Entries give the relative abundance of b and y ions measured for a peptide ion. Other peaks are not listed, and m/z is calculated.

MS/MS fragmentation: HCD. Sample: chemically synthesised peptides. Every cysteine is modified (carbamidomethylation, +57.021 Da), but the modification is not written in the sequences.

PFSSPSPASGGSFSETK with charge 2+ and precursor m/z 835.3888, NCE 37
147.113	263	y(1)
245.128	855	b(2)
248.160	310	y(2)
332.160	520	b(3)
419.193	231	b(4)
464.235	223	y(4)
534.254	199	y(11) 2+
611.304	172	y(5)
698.336	215	y(6)
755.357	222	y(7)
812.378	397	y(8)
899.411	500	y(9)
970.448	179	y(10)
1067.500	999	y(11)
1154.532	209	y(12)
1251.585	359	y(13)
1338.617	86	y(14)
1425.649	140	y(15)

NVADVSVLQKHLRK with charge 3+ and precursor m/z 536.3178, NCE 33
147.113	40	y(1)
214.119	151	b(2)
285.156	21	b(3)
303.214	21	y(2)
400.183	13	b(4)
416.298	31	y(3)
461.801	16	y(7) 2+
511.335	11	y(8) 2+
553.357	65	y(4)
554.851	118	y(9) 2+
604.385	175	y(10) 2+
661.899	216	y(11) 2+
681.452	25	y(5)
697.417	999	y(12) 2+
746.952	46	y(13) 2+
809.510	47	y(6)
922.594	63	y(7)
1108.695	23	y(9)

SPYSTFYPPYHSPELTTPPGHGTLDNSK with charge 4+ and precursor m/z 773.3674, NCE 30
147.113	81	y(1)
185.092	278	b(2)
348.155	191	b(3)
348.188	37	y(3)
435.187	80	b(4)
436.217	105	y(8) 2+
513.254	123	y(10) 2+
536.235	26	b(5)
555.281	32	y(16) 3+
561.781	999	y(11) 2+
612.304	71	y(12) 2+
629.978	34	y(18) 3+
677.346	31	y(6)
683.304	29	b(6)
734.368	226	y(7)
749.034	379	y(21) 3+
803.389	85	y(22) 3+
832.418	132	y(16) 2+
846.367	80	b(7)
852.412	34	y(23) 3+
871.427	72	y(8)
875.934	31	y(17) 2+
886.094	22	y(24) 3+
928.448	146	y(9)
1025.501	317	y(10)
1074.521	86	y(20) 2+
1122.554	470	y(11)
1123.048	284	y(21) 2+
1203.536	26	b(10)
1223.601	67	y(12)

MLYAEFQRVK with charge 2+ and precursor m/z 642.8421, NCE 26
147.113	89	y(1)
245.132	582	b(2)
246.181	51	y(2)
402.282	94	y(3)
403.730	23	y(6) 2+
408.195	264	b(3)
439.248	86	y(7) 2+
479.232	82	b(4)
520.255	115	b(8) 2+
520.780	999	y(8) 2+
530.341	130	y(4)
569.789	23	b(9) 2+
577.322	303	y(9) 2+
608.275	58	b(5)
677.409	370	y(5)
755.343	16	b(6)
806.452	412	y(6)
877.489	578	y(7)
883.402	10	b(7)
1039.503	74	b(8)
1040.552	785	y(8)
1138.571	83	b(9)
1153.636	75	y(9)

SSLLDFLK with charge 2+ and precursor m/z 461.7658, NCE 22
147.113	85	y(1)
175.071	558	b(2)
260.197	27	y(2)
288.155	161	b(3)
374.734	341	y(6) 2+
401.239	59	b(4)
407.265	66	y(3)
418.250	108	y(7) 2+
516.266	21	b(5)
522.292	367	y(4)
635.376	903	y(5)
663.335	16	b(6)
748.460	999	y(6)
776.419	22	b(7)
835.492	137	y(7)

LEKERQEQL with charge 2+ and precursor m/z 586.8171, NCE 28
132.102	37	y(1)
243.134	425	b(2)
260.160	134	y(2)
392.719	46	b(6) 2+
457.241	258	b(7) 2+
465.754	999	y(7) 2+
500.271	68	b(4)
521.270	903	b(8) 2+
530.275	626	y(8) 2+
656.373	63	b(5)
673.363	188	y(5)
784.431	97	b(6)
802.405	344	y(6)
913.474	459	b(7)
930.500	656	y(7)
1041.532	91	b(8)
1059.543	122	y(8)

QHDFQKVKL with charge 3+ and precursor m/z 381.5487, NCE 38
132.102	673	y(1)
260.197	999	y(2)
266.125	137	b(2)
359.265	126	y(3)
381.152	156	b(3)
528.220	464	b(4)

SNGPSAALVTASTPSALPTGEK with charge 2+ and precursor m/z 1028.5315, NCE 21
147.113	20	y(1)
333.177	23	y(3)
434.225	13	y(4)
443.188	16	b(5)
514.226	61	b(6)
531.277	602	y(5)
585.263	77	b(7)
644.361	108	y(6)
698.347	172	b(8)
715.398	31	y(7)
797.415	320	b(9)
898.463	145	b(10)
899.483	827	y(9)
927.994	260	y(20) 2+
969.500	180	b(11)
1000.531	291	y(10)
1056.532	107	b(12)
1087.563	529	y(11)
1157.580	128	b(13)
1158.600	403	y(12)
1259.648	999	y(13)
1341.664	19	b(15)
1358.716	523	y(14)
1412.702	62	b(16)
1471.800	298	y(15)
1525.786	268	b(17)
1542.837	214	y(16)
1613.875	32	y(17)

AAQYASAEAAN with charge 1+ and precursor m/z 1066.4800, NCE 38
133.061	149	y(1)
143.081	428	b(2)
204.098	78	y(2)
271.140	999	b(3)
275.135	34	y(3)
434.203	262	b(4)
505.241	90	b(5)
592.273	45	b(6)
663.310	19	b(7)
792.352	11	b(8)

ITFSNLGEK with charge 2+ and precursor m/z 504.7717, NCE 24
147.113	10	y(1)
215.139	396	b(2)
276.155	6	y(2)
333.177	31	y(3)
362.207	1	b(3)
397.706	81	y(7) 2+
446.261	13	y(4)
448.230	49	y(8) 2+
449.239	5	b(4)
560.304	37	y(5)
563.282	5	b(5)
647.336	205	y(6)
676.366	2	b(6)
794.404	999	y(7)
895.452	456	y(8)

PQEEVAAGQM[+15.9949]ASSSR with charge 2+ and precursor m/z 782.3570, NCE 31
175.119	35	y(1)
226.119	652	b(2)
262.151	26	y(2)
349.183	50	y(3)
355.161	391	b(3)
436.215	65	y(4)
484.204	482	b(4)
507.252	72	y(5)
583.272	284	b(5)
654.309	175	b(6)
725.346	119	b(7)
733.831	16	y(14) 2+
782.346	999	y(7)
782.368	999	b(8)
839.368	413	y(8)
910.405	418	y(9)
981.442	620	y(10)
1057.462	18	b(10)
1080.510	248	y(11)
1209.553	150	y(12)
1338.595	348	y(13)
1466.654	32	y(14)